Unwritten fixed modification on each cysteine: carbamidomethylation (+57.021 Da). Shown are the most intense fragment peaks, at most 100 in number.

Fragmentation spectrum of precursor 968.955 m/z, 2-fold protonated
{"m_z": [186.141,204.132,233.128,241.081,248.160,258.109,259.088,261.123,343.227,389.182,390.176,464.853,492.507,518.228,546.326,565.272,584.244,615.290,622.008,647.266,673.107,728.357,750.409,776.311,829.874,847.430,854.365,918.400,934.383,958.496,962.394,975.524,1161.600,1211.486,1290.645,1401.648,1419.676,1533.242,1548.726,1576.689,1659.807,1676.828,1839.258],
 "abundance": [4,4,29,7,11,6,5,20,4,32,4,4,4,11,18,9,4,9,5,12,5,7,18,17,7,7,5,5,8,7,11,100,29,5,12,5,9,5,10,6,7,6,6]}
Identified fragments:
mz,ion
248.160,y2
546.326,y5
750.409,y7
975.524,y9
1161.600,y10
1290.645,y11
1419.676,y12
1548.726,y13
261.123,b2
389.182,b3
518.228,b4
647.266,b5
776.311,b6
962.394,b7
1576.689,b13
343.227,y3-18
958.496,y9-17
233.128,a2
258.109,int(QE)
390.176,int(QGFG)
615.290,int(PQGFGQ)
Best hit: PYQEEEWPQGFGQLTK [99%]
PTMs: none; Elemental formula: C89H125N21O28; Intensity explained: 75%; Bonds covered: 10 of 15; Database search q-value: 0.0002; From protein: Lysosomal acid phosphatase (ACP2, P11117); Protein positions: 55-70; Termini: one end was not made by the enzyme; Residues whose order the peaks leave open: P1-Y2, P8-Q9, G10-F11, G12-Q13, T15-K16

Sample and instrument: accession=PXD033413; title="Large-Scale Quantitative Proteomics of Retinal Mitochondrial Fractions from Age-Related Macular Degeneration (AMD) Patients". The biological source of the sample is Homo sapiens. Conditions of this sample: material: retinal pigment epithelium, organelle-enriched fraction; clinical group: early AMD (Minnesota Grading System stage 2). Digestion protease: trypsin. Run on Orbitrap Fusion Lumos.